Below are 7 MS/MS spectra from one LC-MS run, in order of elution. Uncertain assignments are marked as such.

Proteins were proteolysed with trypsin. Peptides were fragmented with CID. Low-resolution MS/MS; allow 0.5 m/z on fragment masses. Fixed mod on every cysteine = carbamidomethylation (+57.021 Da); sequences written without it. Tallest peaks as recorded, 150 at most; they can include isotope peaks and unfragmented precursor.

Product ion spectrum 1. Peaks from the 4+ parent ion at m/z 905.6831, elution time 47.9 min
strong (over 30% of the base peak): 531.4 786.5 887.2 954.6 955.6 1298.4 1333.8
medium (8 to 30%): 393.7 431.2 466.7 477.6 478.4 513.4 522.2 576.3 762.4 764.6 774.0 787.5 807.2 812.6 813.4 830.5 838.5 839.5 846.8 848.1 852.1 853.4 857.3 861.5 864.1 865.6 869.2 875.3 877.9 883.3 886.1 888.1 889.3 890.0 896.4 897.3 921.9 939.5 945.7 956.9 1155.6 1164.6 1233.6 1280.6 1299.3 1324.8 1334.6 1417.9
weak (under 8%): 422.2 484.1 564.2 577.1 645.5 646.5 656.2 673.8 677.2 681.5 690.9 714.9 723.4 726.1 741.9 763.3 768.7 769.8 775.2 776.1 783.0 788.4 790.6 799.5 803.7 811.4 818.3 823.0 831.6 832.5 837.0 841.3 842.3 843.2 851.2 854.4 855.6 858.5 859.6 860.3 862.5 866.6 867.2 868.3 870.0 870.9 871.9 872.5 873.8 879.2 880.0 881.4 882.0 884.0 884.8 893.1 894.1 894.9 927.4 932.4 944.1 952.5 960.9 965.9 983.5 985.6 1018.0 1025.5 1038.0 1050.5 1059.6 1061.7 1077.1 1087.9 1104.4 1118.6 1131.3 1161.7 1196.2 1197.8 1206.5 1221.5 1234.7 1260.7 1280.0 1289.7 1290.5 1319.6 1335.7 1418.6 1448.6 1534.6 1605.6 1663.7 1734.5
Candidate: RPPNPTVVAEPEGTTN[+0.9840]GTTNGDDSGEAPAPLTTAQR, 65% or RPPNPTVVAEPEGTTNGTTN[+0.9840]GDDSGEAPAPLTTAQR, 25%
Assigned peaks for the first candidate: y(7)^2+ (393.7); b(8)^2+ (431.2); b(9)^2+ (466.7); y(10)^2+ (513.4); b(10)^2+ (531.4); y(5) (576.3); y(5) 13C (577.1); b(7) (762.4); b(7) 13C (763.3); b(15)^2+ (774.0); y(7) (786.5); y(7) 13C (787.5); y(8) (857.3); y(8) 13C (858.5); b(8) (861.5); b(8) 13C (862.5); b(9) (932.4); y(9) (954.6); y(9) 13C (955.6); y(10) (1025.5); b(10) (1061.7); b(25)^2+ (1233.6); y(13) or b(26)^2+ (1298.4); b(27)-18^2+ (1324.8); b(27)^2+ (1333.8); b(29)^2+ (1417.9)

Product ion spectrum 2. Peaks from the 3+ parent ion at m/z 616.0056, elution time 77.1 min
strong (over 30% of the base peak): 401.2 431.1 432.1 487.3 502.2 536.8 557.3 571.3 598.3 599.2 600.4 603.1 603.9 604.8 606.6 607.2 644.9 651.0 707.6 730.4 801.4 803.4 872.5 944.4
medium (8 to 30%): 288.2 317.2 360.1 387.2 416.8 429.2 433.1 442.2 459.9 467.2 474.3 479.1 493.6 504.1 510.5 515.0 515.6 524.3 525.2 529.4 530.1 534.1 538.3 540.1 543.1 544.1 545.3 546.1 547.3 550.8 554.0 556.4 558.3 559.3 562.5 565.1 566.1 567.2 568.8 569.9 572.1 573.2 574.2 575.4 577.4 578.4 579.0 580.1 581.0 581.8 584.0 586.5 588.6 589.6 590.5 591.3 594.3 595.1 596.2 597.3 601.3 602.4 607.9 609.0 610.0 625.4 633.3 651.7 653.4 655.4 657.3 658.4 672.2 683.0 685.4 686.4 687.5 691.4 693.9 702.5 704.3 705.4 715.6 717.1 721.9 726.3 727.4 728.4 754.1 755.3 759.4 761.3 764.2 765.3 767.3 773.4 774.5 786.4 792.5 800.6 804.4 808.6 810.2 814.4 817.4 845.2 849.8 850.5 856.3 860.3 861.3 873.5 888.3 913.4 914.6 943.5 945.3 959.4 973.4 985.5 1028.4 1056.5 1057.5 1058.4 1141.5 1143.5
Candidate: TQQTSSQVIVDLLDVAK picked at isotope +1, 99%
Assigned peaks: y(3) (317.2); b(8)^2+ (431.1); y(4) (432.1); y(4) 13C (433.1); b(9)^2+ (487.3); y(9)^2+ (493.6); b(10)^2+ (536.8); y(10)^2+ (543.1); y(5) (545.3); y(11)^2+ (607.2); b(6) (633.3); y(6) (658.4); y(13)^2+ (693.9); b(13)^2+ (707.6); b(7) (761.3); y(7) (773.4); y(7) 13C (774.5); y(15)^2+ (808.6); y(8) or y(16)^2+ (872.5); b(9) (973.4); y(9) (985.5)

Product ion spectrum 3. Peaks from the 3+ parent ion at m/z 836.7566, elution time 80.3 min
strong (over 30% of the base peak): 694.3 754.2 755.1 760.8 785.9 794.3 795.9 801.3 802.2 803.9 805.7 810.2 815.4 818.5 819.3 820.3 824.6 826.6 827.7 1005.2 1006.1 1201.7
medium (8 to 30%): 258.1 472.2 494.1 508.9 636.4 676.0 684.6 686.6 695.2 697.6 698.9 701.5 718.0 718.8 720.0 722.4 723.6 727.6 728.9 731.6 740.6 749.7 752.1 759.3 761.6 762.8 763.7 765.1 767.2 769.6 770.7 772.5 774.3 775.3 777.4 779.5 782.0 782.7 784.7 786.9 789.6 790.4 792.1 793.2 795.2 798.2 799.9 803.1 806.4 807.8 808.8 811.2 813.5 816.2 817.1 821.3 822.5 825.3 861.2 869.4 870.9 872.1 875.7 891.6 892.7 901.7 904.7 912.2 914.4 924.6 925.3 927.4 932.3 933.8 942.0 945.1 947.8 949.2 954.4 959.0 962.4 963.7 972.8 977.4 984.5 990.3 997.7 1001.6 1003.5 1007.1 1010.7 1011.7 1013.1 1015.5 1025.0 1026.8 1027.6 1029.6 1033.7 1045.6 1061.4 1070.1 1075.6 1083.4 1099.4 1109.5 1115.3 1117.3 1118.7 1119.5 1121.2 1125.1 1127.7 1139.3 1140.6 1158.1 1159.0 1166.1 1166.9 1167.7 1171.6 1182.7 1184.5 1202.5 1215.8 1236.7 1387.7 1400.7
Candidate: GNVNLSDSNVRPLEVFMCSIVR picked at isotope +2, 40% or GNVNLSDSN[+0.9840]VRPLEVFMCSIVR picked at isotope +1, 15%
Assigned peaks for the first candidate: y(11)^2+ (676.0); y(12)^2+ (754.2); y(13)^2+ (803.9); y(17)^2+ (1005.2); b(20)^2+ (1117.3); y(19)^2+ (1118.7); y(9) (1140.6)

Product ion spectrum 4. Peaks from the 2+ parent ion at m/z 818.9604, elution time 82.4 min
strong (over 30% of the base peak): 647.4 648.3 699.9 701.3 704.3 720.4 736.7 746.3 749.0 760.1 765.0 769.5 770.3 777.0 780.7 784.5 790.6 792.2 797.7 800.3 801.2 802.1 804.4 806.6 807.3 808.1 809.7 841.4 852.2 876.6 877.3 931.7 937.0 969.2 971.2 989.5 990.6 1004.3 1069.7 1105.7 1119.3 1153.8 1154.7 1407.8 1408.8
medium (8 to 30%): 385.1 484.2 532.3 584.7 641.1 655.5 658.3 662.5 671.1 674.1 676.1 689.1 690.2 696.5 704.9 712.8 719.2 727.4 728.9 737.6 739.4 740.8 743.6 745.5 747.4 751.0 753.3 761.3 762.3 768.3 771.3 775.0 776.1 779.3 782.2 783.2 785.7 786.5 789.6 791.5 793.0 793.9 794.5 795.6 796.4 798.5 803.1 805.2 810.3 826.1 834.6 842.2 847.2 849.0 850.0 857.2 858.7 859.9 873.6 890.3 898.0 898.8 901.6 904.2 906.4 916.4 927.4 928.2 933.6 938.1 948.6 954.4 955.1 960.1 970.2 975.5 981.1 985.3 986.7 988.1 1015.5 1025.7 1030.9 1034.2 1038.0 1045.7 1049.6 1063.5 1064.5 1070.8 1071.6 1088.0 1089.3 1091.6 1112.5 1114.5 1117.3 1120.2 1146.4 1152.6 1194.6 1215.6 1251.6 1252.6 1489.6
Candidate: SGIYLDALGVYVRPL picked at isotope +1, 70%
Assigned peaks: y(3) (385.1); y(4) (484.2); y(5) (647.4); b(7) (720.4); y(6) (746.3); y(6) 13C (747.4); precursor-18^2+ (809.7); y(8) (916.4); b(10) (989.5); b(11) (1152.6); y(11) (1215.6); b(12) (1251.6); b(12) 13C (1252.6); b(13) (1407.8); b(13) 13C (1408.8)

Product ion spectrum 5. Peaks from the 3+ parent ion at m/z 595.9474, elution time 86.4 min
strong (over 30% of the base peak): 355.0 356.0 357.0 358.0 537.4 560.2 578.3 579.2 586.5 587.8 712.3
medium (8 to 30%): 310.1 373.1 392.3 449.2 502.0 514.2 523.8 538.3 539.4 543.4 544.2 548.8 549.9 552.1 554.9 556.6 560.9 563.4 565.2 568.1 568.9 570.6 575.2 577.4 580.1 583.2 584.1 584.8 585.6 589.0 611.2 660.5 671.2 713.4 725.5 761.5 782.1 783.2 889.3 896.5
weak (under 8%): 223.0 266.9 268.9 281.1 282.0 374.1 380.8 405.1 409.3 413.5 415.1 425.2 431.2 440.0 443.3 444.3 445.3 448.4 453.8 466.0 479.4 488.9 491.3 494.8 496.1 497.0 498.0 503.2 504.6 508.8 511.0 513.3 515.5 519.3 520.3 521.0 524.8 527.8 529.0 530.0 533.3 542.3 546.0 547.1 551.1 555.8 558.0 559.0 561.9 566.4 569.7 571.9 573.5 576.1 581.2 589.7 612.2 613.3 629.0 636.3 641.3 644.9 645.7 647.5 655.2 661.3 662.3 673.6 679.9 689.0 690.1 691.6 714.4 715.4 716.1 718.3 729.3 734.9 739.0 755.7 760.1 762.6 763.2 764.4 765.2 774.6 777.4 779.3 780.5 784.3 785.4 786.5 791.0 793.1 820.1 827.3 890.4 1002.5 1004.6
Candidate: GM[+15.9949]LEEALEIATDADYK picked at isotope +1, 99%
Assigned peaks: y(2) (310.1); y(6)^2+ (357.0); y(7)^2+ (392.3); y(3) (425.2); y(8)^2+ (449.2); b(9)^2+ (502.0); b(10)^2+ (537.4); y(5) (611.2); y(5) 13C (612.2); y(6) (712.3); y(6) 13C (713.4); y(7) (783.2); y(7) 13C (784.3); b(8) (889.3); b(8) 13C (890.4); y(8) (896.5); b(9) (1002.5)

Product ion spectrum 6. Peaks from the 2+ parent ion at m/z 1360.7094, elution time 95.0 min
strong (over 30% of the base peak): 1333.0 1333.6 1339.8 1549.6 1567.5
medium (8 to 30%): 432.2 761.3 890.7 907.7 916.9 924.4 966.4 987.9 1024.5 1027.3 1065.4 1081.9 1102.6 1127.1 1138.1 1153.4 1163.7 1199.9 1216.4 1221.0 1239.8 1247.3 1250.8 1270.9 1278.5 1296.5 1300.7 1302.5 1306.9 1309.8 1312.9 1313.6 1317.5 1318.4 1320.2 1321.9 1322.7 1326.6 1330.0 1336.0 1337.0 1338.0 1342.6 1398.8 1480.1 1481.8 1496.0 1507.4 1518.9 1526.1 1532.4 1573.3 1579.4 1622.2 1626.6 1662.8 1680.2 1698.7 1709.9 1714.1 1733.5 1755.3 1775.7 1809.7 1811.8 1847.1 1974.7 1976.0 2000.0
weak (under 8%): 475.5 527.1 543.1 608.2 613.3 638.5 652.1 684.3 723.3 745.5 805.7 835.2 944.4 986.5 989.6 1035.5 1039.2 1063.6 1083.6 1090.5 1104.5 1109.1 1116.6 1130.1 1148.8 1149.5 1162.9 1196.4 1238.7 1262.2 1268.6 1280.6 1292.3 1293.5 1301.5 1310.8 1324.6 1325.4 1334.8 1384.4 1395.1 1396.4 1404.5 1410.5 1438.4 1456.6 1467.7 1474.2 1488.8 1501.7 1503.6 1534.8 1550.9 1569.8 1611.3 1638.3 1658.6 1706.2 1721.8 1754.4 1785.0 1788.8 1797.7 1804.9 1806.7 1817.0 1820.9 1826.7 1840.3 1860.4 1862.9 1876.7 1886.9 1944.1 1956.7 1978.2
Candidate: TALQDAASVSLLMTTTEAAVAELPSTK picked at isotope +1, 75%
Assigned peaks: y(4) (432.2); y(5)-18 (527.1); y(7) (745.5); b(10) (944.4); y(10) (986.5); b(12)-17 or y(23)^2+ (1153.4); y(12) (1216.4); y(13)-17 or y(26)-18^2+ (1300.7); y(26)^2+ (1309.8); y(13) (1317.5); y(13) 13C (1318.4); b(15) (1503.6); y(15) (1549.6); y(16) (1662.8); y(17) (1775.7); b(18) (1804.9); y(18) (1862.9); b(20) (1974.7)

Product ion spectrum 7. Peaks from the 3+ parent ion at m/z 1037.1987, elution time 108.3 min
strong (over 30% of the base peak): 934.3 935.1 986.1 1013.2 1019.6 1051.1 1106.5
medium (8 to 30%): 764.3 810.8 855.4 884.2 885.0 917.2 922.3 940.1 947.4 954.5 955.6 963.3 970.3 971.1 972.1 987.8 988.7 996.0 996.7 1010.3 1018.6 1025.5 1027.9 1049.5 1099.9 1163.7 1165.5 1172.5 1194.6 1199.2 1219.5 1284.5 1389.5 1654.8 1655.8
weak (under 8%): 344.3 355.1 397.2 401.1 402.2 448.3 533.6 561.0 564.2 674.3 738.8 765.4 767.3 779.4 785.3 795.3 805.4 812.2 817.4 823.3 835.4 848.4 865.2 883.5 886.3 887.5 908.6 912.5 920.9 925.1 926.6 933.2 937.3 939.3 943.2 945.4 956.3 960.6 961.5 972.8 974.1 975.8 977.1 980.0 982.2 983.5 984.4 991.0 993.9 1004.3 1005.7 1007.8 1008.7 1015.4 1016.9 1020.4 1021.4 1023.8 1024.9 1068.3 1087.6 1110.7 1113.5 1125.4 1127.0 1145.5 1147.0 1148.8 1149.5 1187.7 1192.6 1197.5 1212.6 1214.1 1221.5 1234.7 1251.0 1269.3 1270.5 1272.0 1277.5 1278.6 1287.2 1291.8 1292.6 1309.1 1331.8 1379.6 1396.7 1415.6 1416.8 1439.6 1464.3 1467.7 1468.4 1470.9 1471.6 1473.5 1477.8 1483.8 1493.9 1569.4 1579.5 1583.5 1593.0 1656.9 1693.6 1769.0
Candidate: TNYNYTEPTLAANAGLVAALISLADIDTGR picked at isotope +1, 45% or SRPWKPSDMPGFSLETPPNLRTTLPER, 10%
Assigned peaks for the first candidate: y(4) (448.3); y(15)^2+ (764.3); b(7) (886.3); y(9) (947.4); b(8) (983.5); y(21)^2+ (1013.2); b(10) (1197.5)